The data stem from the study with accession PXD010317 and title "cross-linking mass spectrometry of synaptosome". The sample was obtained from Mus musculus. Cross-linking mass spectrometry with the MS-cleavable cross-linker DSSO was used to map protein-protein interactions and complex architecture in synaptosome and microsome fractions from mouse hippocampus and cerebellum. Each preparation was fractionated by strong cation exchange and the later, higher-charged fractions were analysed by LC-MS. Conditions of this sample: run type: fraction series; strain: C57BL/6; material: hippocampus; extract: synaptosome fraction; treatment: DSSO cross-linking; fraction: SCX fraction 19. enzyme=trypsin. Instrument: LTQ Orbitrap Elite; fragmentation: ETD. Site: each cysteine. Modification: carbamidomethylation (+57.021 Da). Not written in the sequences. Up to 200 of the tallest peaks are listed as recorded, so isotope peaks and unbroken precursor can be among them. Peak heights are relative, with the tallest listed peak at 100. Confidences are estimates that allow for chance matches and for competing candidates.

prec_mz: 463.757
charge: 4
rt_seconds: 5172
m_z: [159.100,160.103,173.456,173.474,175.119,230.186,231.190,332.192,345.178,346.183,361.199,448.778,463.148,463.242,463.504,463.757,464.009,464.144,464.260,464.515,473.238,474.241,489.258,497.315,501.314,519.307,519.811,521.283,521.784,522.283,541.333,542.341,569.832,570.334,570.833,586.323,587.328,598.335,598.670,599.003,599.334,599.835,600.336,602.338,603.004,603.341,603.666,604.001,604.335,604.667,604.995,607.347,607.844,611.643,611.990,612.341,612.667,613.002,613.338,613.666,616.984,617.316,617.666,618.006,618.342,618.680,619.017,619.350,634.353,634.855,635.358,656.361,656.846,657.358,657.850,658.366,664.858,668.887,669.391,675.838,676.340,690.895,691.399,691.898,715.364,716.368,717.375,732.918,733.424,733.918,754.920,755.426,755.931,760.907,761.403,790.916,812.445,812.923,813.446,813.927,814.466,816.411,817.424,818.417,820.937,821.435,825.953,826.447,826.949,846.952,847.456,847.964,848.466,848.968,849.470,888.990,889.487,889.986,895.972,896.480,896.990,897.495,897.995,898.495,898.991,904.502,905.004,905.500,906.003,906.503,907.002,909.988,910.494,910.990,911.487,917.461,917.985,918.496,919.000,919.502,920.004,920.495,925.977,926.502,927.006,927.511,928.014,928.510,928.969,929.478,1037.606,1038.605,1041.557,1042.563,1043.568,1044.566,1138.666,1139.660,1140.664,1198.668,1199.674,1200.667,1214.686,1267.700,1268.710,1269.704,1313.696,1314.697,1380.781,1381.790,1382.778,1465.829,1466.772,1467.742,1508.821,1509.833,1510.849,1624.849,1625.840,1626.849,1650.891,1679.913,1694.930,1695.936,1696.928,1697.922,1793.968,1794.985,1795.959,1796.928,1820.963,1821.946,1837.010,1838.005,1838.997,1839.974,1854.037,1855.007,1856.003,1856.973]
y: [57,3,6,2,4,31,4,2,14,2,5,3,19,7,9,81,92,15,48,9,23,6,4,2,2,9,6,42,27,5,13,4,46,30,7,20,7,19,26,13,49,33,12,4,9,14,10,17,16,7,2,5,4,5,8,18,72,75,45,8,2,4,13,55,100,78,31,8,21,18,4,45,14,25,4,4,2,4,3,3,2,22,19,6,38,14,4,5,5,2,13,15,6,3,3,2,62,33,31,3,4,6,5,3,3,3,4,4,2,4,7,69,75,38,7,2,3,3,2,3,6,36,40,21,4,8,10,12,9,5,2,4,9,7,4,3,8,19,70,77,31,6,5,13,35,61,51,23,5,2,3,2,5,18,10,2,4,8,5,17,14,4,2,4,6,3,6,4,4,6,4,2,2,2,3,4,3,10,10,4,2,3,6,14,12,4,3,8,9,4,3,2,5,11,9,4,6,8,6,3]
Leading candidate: LVDPVDRKPTEIQWR [confident]
Formula: C83H134N24O24; Intensity explained: 49%; Backbone bonds with an ion: 10 of 14; Protein match: Large ribosomal subunit protein uL24m (Mrpl24, Q9CQ06); Residues: 122-136; Protein's organism: Mus musculus
Ion assignments:
ion	m/z
y1	175.119
y2	361.199
y3	489.258
y4	602.338
y7	929.478
z1	159.100
z2	345.178
z3	473.238
z4	586.323
z5	715.364
z6	816.411
z8	1041.557
z8(2+)	521.283
z10(2+)	656.846
c2	230.186
c5	541.333
c6	656.361
c9	1037.606
c9(2+)	519.307
c10	1138.666
c10(2+)	569.832
c11	1267.700
c11(2+)	634.353
c12	1380.781
c12(2+)	690.895
c13(2+)	754.920
c14	1694.930
c14(2+)	847.964
z4+1	587.328
z5+1	716.368
z6+1	817.424
z8+1	1042.563
z9+1	1198.668
z10+1	1313.696
z13+1	1624.849
parent(4+)	463.757
parent(3+)	618.006
parent(2+)	926.502
z1 13C	160.103
c2 13C	231.190
z2 13C	346.183
parent(4+) 13C	464.009
parent(4+) 13C2	464.260
parent(4+) 13C3	464.515
z3 13C	474.241
c9(2+) 13C	519.811
z8(2+) 13C	521.784
z8(2+) 13C2	522.283
c5 13C	542.341
c10(2+) 13C	570.334
c10(2+) 13C2	570.833
parent(3+) 13C	618.342
parent(3+) 13C2	618.680
parent(3+) 13C3	619.017
c11(2+) 13C	634.855
c11(2+) 13C2	635.358
c12(2+) 13C	691.399
c12(2+) 13C2	691.898
z5+1 13C	717.375
c13(2+) 13C	755.426
c13(2+) 13C2	755.931
c14(2+) 13C	848.466
c14(2+) 13C2	848.968
c14(2+) 13C3	849.470
c9 13C	1038.605
z8+1 13C	1043.568
z8+1 13C2	1044.566
z9+1 13C	1199.674
c11 13C	1268.710
c11 13C2	1269.704
z10+1 13C	1314.697
z13+1 13C	1625.840
z13+1 13C2	1626.849